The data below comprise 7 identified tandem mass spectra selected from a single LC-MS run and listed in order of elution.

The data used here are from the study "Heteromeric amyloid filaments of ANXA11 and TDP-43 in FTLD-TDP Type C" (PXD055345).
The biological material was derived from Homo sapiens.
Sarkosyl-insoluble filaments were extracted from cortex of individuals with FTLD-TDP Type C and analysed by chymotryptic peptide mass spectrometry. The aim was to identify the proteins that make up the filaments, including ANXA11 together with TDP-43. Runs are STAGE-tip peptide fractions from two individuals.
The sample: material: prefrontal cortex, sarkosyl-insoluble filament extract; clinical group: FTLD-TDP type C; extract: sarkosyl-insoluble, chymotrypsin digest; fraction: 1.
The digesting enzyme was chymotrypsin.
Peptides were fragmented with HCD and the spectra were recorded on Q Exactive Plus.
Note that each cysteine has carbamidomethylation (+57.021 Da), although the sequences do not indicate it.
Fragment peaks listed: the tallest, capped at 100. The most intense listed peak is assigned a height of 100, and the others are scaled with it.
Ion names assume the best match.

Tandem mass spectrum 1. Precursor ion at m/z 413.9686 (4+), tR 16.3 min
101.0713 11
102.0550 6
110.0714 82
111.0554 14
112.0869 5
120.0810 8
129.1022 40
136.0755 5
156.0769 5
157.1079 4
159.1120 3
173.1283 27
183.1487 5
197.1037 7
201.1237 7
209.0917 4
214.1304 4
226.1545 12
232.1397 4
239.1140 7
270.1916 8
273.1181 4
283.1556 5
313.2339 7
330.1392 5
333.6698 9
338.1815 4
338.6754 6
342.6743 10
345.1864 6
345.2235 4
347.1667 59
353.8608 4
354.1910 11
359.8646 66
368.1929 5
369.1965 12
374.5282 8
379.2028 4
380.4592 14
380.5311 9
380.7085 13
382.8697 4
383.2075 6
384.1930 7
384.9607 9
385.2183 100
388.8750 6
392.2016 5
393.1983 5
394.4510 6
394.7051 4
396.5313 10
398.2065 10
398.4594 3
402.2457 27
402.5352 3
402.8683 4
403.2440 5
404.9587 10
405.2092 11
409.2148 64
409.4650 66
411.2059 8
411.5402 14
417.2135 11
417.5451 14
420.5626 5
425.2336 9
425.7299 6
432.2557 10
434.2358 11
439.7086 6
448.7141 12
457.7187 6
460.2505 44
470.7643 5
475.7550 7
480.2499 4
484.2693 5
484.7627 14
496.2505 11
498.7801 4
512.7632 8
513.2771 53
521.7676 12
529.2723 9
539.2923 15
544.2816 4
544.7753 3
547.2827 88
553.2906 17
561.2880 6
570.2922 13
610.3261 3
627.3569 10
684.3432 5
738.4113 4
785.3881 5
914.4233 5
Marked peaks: 101.07: Q immonium | 102.06: E immonium | 110.07: H immonium | 112.09: R-17 immonium | 173.13: internal SI-28 | 201.12: internal SI | 214.13: internal GR | 226.15: internal PK | 239.11: internal TH | 270.19: b2 | 273.12: y2-17 | 330.14: y3-17 | 333.67: y6-18^2+ | 338.18: internal HSI | 342.67: y6^2+ | 347.17: y3 | 368.19: b3-17 | 369.20: b9^3+ | 380.53: y10^3+ | 384.19: y7-18^2+ | 385.22: b3 | 393.20: y7^2+ | 398.21: b10^3+ | 409.21: prec-18^4+ | 409.47: prec-17^4+ | 425.23: b7-18^2+ | 434.24: b7^2+ | 448.71: y8-18^2+ | 457.72: y8^2+ | 460.25: y4 | 475.76: b8-18^2+ | 484.76: b8^2+ | 496.25: b4-17 | 512.76: y9-18^2+ | 513.28: b4 | 521.77: y9^2+ | 529.27: y5-18 | 544.28: b9-18^2+ | 544.78: b9-17^2+ | 547.28: y5 | 553.29: b9^2+ | 561.29: y10-18^2+ | 570.29: y10^2+ | 610.33: b5 | 684.34: y6 | 785.39: y7 | 914.42: y8
Ranking:
1. RIDQPKETHSIGRD picked at isotope +1 (99%)
Backbone bonds with an ion: 10 of 13 | Stretches of unproven order: R1-I2, G12-D14

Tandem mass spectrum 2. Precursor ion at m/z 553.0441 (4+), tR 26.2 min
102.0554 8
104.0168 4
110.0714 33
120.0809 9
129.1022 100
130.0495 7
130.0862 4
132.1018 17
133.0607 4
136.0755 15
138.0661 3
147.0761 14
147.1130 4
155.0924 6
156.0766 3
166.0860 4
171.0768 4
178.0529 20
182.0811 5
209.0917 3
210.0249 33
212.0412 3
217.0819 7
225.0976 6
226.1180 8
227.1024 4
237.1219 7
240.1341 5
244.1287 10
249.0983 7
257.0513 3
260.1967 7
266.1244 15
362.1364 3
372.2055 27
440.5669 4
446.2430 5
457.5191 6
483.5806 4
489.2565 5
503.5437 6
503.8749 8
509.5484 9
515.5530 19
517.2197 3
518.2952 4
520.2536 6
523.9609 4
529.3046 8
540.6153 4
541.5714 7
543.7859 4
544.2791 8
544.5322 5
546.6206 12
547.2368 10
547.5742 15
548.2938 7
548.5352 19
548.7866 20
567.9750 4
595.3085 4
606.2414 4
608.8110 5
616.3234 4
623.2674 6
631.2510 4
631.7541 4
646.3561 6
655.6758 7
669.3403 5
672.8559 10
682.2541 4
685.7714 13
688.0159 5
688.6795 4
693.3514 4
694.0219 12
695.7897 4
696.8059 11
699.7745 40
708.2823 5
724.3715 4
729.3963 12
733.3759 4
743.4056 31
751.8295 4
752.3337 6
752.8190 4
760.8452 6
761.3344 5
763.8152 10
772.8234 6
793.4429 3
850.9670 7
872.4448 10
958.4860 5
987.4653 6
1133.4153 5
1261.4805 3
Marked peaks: 102.06: E immonium | 132.10: y1 | 136.08: Y immonium | 226.12: b2-18 | 227.10: b2-17 | 244.13: b2 | 372.21: y6^2+ | 446.24: b11^3+ | 489.26: b12^3+ | 518.30: y4 | 529.30: y13^3+ | 548.29: prec-18^4+ | 548.54: prec-17^4+ | 548.79: prec-17^4+ isotope | 606.24: b5-17 | 608.81: y10^2+ | 616.32: b15^3+ | 623.27: b5 | 646.36: y5 | 655.68: y16^3+ | 672.86: y11^2+ | 694.02: y17^3+ | 724.37: b12-18^2+ | 729.40: y12^2+ | 733.38: b12^2+ | 743.41: y6 | 793.44: y13^2+ | 850.97: y14^2+ | 872.44: y7 | 987.47: y8
Ranking:
1. KDTYN(+0.98)KLKTKDEPQRETL picked at isotope +1 (90%)
Backbone bonds with an ion: 14 of 17 | Stretches of unproven order: T3-Y4, T9-K10, E16-T17

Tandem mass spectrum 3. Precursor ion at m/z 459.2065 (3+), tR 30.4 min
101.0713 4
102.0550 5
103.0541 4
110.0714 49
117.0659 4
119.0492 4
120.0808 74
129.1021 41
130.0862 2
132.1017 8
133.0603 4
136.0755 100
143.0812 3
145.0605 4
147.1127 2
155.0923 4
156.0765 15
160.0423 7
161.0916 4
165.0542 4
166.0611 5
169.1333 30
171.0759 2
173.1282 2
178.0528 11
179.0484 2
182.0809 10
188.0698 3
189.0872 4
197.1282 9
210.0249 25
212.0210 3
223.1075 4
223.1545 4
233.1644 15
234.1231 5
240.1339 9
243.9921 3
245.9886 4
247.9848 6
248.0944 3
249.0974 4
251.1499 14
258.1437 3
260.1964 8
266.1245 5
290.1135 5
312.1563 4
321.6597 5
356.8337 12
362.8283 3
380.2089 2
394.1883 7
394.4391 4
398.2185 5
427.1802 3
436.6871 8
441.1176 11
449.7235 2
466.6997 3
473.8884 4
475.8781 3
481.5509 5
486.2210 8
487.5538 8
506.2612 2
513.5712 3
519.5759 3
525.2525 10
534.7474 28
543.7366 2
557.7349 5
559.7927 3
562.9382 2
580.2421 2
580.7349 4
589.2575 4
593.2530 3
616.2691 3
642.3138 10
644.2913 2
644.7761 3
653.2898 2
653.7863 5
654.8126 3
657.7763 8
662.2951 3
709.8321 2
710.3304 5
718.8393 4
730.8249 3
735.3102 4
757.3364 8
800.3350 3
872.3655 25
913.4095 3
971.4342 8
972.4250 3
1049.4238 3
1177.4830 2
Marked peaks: 110.07: H immonium | 117.07: a2 | 136.08: Y immonium | 145.06: b2 | 156.08: y1 | 251.15: y2-18 | 290.11: b3-18 | 312.16: internal PVD | 321.66: y5^2+ | 356.83: y9^3+ | 427.18: internal PVDD | 436.69: y7^2+ | 486.22: y8^2+ | 534.75: y9^2+ | 642.31: y5 | 757.34: y6 | 872.37: y7 | 971.43: y8
Ranking:
1. GSYPVDDGCRIH (99%)
Backbone bonds with an ion: 7 of 11 | Specificity: one end was not made by the enzyme | Stretches of unproven order: G1-S2, G8-I11

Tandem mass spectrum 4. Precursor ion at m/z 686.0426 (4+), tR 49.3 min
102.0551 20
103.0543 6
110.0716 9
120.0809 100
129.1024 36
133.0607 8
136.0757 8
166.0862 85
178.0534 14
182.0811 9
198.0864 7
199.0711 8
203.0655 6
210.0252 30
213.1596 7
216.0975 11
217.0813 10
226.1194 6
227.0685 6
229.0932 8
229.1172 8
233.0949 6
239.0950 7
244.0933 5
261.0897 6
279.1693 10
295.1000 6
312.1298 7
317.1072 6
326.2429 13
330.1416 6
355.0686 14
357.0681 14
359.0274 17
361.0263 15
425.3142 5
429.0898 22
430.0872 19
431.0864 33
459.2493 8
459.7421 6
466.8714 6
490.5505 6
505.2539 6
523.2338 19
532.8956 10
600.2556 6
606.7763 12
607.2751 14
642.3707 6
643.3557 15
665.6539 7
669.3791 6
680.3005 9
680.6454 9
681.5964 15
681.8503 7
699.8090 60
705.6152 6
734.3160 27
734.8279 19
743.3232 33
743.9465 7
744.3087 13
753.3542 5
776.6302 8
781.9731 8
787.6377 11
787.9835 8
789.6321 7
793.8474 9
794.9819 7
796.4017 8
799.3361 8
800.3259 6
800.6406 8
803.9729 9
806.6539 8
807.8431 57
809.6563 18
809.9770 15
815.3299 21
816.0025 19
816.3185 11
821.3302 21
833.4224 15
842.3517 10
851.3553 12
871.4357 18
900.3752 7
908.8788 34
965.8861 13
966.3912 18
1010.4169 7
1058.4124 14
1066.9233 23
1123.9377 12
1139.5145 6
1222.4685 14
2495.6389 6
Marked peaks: 102.06: E immonium | 110.07: H immonium | 120.08: F immonium | 136.08: Y immonium | 166.09: y1 | 198.09: internal NT-18 | 199.07: internal TD-18 | 203.07: internal DS | 216.10: internal NT | 217.08: internal TD | 229.09: internal NN | 279.17: y2 | 312.13: internal NNT-18 | 317.11: internal SDN | 330.14: internal NNT | 466.87: b13^3+ | 523.23: b5 | 606.78: b11^2+ | 607.28: b11^2+ isotope | 699.81: b13^2+ | 734.32: b14-18^2+ | 734.83: b14-17^2+ | 743.32: b7 | 787.64: b22^3+ | 799.34: b15-17^2+ | 807.84: b15^2+ | 821.33: b23^3+ | 842.35: b16-18^2+ | 851.36: b16^2+ | 900.38: b17-17^2+ | 908.88: b17^2+ | 965.89: b18^2+ | 966.39: b18^2+ isotope | 1058.41: b20-17^2+ | 1066.92: b20^2+ | 1123.94: b21^2+ | 1222.47: b23-18^2+
Ranking:
1. GGHRDYGPRTDADSESDNSDNNTIF picked at isotope +1 (98%)
Backbone bonds with an ion: 13 of 24 | Stretches of unproven order: G1-D5, Y6-G7, P8-D11, A12-D13, S14-E15, S19-D20

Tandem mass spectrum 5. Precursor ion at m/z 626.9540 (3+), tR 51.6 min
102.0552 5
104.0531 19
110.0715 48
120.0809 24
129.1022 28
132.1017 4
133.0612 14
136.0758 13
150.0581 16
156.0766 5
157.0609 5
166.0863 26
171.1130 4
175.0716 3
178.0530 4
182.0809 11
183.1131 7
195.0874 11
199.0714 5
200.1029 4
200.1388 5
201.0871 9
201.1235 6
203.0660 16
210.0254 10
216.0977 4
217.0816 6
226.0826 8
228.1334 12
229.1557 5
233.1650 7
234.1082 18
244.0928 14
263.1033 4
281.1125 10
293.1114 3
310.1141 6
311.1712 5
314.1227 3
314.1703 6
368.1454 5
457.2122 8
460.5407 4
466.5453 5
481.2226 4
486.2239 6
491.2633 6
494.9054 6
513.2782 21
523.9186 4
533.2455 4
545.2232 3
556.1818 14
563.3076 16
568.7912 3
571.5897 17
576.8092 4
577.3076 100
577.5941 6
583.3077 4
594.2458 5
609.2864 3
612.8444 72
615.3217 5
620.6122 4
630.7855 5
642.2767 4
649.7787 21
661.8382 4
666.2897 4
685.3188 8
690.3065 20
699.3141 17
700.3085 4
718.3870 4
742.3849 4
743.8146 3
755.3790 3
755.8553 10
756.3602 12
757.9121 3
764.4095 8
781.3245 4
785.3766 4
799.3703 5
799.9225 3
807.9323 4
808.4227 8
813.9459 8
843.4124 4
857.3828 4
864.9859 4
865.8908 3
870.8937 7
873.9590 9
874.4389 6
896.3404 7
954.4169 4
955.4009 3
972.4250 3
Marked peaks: 102.06: E immonium | 104.05: M immonium | 110.07: H immonium | 120.08: F immonium | 166.09: y1 | 195.09: b2 | 263.10: y2-18 | 281.11: y2 | 310.11: b3 | 368.15: y3 | 556.18: b5 | 620.61: prec-18^3+ | 649.78: b11^2+ | 661.84: y11^2+ | 690.31: b12-18^2+ | 699.31: b12^2+ | 755.86: b13^2+ | 756.36: b13^2+ isotope | 799.37: b14^2+ | 870.89: y15^2+
Ranking:
1. HGDMDQSERNKVISDF picked at isotope +1 (99%)
Backbone bonds with an ion: 9 of 15 | Stretches of unproven order: M4-D5, Q6-K11

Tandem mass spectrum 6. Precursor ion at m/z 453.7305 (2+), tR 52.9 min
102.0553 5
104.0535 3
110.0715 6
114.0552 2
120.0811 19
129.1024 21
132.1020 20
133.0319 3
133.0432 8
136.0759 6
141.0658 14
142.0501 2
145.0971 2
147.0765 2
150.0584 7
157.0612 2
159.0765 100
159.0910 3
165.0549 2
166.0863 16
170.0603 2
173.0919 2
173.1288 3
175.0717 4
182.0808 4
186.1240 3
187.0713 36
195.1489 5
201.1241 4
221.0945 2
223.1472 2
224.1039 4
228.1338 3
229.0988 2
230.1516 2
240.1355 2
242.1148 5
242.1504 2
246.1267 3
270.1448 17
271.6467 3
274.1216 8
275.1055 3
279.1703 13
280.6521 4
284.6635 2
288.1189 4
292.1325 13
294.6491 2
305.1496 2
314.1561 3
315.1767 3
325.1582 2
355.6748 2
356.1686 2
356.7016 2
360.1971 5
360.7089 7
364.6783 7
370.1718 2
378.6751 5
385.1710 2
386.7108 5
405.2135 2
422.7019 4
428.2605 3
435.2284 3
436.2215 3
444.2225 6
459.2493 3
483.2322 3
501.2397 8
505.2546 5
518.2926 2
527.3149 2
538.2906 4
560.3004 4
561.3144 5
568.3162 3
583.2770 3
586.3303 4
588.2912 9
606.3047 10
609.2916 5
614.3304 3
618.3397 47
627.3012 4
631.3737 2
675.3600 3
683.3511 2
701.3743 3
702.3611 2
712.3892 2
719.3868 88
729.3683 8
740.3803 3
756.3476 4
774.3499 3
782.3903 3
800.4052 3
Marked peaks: 132.10: y1 | 133.04: C(cam) immonium | 145.10: internal AT-28 | 159.08: a2 | 173.09: internal AT | 187.07: b2 | 274.12: y2-18 | 288.12: b3 | 292.13: y2 | 315.18: internal TGR | 360.20: y6^2+ | 378.68: b7-18^2+ | 386.71: y7-18^2+ | 405.21: y3 | 428.26: internal TGRI | 444.22: prec-18^2+ | 483.23: b5-18 | 501.24: b5 | 561.31: y4 | 586.33: a6 | 614.33: b6 | 618.34: y5 | 701.37: y6-18 | 702.36: y6-17 | 719.39: y6 | 756.35: b7-18 | 774.35: b7
Ranking:
1. DATGRICL picked at isotope +1 (99%)
Backbone bonds with an ion: 6 of 7 | Stretches of unproven order: D1-A2

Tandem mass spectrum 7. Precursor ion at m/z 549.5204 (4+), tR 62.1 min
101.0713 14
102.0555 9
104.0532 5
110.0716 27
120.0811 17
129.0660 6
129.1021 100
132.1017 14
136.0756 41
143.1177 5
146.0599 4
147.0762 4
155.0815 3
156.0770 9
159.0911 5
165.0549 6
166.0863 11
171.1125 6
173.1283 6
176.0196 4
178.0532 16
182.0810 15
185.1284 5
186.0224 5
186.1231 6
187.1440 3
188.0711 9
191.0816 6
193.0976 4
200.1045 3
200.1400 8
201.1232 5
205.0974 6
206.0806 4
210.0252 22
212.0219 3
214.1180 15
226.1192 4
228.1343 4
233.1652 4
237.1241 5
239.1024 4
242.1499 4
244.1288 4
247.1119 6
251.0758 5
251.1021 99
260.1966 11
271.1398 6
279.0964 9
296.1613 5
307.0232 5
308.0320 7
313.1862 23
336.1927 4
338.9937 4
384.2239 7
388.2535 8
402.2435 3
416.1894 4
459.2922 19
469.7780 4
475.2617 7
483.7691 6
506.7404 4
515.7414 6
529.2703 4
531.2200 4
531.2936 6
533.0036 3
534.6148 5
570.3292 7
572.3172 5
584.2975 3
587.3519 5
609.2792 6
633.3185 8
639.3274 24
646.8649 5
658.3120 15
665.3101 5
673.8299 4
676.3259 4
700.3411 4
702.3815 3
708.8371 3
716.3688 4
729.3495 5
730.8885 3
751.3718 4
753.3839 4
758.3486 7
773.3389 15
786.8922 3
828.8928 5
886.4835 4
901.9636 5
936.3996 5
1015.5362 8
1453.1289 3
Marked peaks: 101.07: Q immonium | 102.06: E immonium | 132.10: y1 | 136.08: Y immonium | 251.10: a2 | 260.20: y2 | 279.10: b2 | 313.19: internal IQA | 388.25: y4 | 416.19: internal SGRD | 459.29: y5 | 570.33: y6-17 | 572.32: y11^2+ | 587.35: y6 | 639.33: y18^3+ | 886.48: y9 | 936.40: b8 | 1015.54: y10
Ranking:
1. DYSGRDLEDKEGEIQAGAKL picked at isotope +1 (99%)
Backbone bonds with an ion: 10 of 19 | Stretches of unproven order: D1-Y2, S3-E8, G12-I14, G17-A18